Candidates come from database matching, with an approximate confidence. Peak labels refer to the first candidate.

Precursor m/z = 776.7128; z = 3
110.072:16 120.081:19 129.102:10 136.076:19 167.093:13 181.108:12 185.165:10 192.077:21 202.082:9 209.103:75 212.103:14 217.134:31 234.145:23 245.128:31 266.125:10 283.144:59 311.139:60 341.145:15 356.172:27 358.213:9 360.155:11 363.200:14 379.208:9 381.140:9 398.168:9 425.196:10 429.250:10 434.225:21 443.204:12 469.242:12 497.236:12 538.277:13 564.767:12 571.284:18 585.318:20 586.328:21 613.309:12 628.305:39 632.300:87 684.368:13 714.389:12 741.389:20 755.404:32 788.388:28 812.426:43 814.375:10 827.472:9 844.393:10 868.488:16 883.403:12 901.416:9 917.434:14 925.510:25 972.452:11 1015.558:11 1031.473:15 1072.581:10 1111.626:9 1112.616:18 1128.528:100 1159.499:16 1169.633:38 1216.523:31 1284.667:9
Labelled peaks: [(209.103, "b2"), (812.426, "y7"), (628.305, "y5"), (1169.633, "y10"), (356.172, "b3"), (925.510, "y8"), (234.145, "y2"), (434.225, "y4"), (741.389, "y6"), (585.318, "y10^2"), (120.081, "imm. F"), (110.072, "imm. H"), (1159.499, "b11"), (538.277, "b5-H2O"), (181.108, "a2"), (443.204, "b4"), (360.155, "int DPF"), (129.102, "y1-H2O"), (425.196, "b4-H2O"), (1072.581, "y9"), (844.393, "b8"), (429.250, "int PFIA"), (358.213, "int PFI"), (1284.667, "y11"), (379.208, "int AIH[+57.0215]")]
Shortlist:
1) AHFSISNSAEDPFIAIH[+57.0215]AESK | fair

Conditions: The specimen is from Homo sapiens. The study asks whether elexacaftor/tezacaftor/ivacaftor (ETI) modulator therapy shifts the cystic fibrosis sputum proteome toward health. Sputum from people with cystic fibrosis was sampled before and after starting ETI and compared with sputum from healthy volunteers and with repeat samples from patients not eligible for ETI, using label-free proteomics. Conditions of this sample: material: sputum. Enzymatic digestion was performed using trypsin. Recorded on Q Exactive HF.